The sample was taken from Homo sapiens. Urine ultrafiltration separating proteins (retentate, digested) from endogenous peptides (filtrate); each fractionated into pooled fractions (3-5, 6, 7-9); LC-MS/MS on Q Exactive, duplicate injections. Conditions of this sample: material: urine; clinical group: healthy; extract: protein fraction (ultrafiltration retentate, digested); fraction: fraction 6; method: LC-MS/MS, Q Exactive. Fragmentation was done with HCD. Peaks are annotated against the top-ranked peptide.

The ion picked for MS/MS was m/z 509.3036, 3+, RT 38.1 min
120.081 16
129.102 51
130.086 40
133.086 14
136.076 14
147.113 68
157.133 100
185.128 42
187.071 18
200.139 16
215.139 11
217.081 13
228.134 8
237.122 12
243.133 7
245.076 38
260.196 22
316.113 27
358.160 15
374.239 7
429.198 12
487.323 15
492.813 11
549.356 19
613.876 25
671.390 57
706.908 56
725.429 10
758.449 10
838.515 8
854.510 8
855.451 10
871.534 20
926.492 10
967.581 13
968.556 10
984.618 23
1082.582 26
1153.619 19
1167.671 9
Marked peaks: 147.11 is y1 +K | 260.20 is y2 +I | 374.24 is y3 +N | 487.32 is y4 +L | 758.45 is y6 +RD | 871.53 is y7 +I | 984.62 is y8 +I | 492.81 is y8^2 | 549.36 is y9^2 +I | 613.88 is y10^2 +E | 671.39 is y11^2 +D | 706.91 is y12^2 +A | 185.13 is b2 +LA | 429.20 is b4 +DE | 129.10 is y1-H2O | 130.09 is y1-NH3 | 854.51 is y7-NH3 | 157.13 is a2 | 187.07 is internal AD | 200.14 is internal LN-CO | 215.14 is internal EI-CO | 217.08 is internal DE-CO | 228.13 is internal LN | 243.13 is internal EI | 245.08 is internal DE | 316.11 is internal ADE | 358.16 is internal DEI
ID: LADEIIIRDLNIK, secure, 99%
PTMs: none
Precursor mass error: +0.9 ppm
Backbone bonds with an ion: 11 of 12
Source protein: Uromodulin (UMOD, P07911)
Species: Homo sapiens
Neutral mass: 1524.889 Da